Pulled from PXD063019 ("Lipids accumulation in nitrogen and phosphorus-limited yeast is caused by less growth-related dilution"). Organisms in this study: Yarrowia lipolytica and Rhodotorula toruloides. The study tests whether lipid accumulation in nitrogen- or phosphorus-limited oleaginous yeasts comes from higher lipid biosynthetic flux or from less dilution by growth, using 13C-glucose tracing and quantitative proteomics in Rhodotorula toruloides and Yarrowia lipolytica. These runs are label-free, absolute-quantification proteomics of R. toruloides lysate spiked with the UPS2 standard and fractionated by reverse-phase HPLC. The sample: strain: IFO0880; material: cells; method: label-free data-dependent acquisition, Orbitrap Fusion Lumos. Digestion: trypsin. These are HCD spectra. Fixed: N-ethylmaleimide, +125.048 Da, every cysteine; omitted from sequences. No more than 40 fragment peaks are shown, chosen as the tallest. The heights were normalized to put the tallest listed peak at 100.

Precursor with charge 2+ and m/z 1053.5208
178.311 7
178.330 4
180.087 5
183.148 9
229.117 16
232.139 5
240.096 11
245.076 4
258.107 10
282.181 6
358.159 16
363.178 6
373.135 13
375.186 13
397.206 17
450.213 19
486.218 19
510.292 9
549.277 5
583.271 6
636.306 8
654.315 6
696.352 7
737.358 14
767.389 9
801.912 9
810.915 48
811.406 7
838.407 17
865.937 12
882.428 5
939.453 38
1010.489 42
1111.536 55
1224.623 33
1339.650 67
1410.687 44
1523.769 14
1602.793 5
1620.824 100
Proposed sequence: IDEQPLADLTATTTSVSMGR
Conf.: near certain
Error: -1.9 ppm; Matched intensity: 95%; Backbone bonds with an ion: 17 of 19; Protein: BY PROTMAP: gi|472588587|gb|EMS26059.1| AGC/YANK protein kinase [Rhodosporidium toruloides NP11] gi|647396376|emb|CDR38506.1| RHTO0S03e10264g1_1 [Rhodosporidium toruloides] (FGENESH: predicted gene_1.447, A0A0K3CBR7); Observed mass: 2105.027 Da; Order taken from the database: I1-D2, G19-R20
Annotated peaks: 229.12 (b2), 232.14 (y2), 240.10 (int. EQ-H2O), 245.08 (int. DE), 258.11 (int. EQ), 282.18 (int. PLA), 358.16 (b3), 363.18 (y3), 373.14 (int. DEQ), 375.19 (int. TATT), 397.21 (int. PLAD), 450.21 (y4), 486.22 (b4), 510.29 (int. PLADL), 549.28 (y5), 583.27 (b5), 636.31 (y6), 696.35 (b6), 737.36 (y7), 767.39 (b7), 801.91 (y16-H2O++), 810.92 (y16++), 838.41 (y8), 865.94 (y17-H2O++), 882.43 (b8), 939.45 (y9), 1010.49 (y10), 1111.54 (y11), 1224.62 (y12), 1339.65 (y13), 1410.69 (y14), 1523.77 (y15), 1602.79 (y16-H2O), 1620.82 (y16)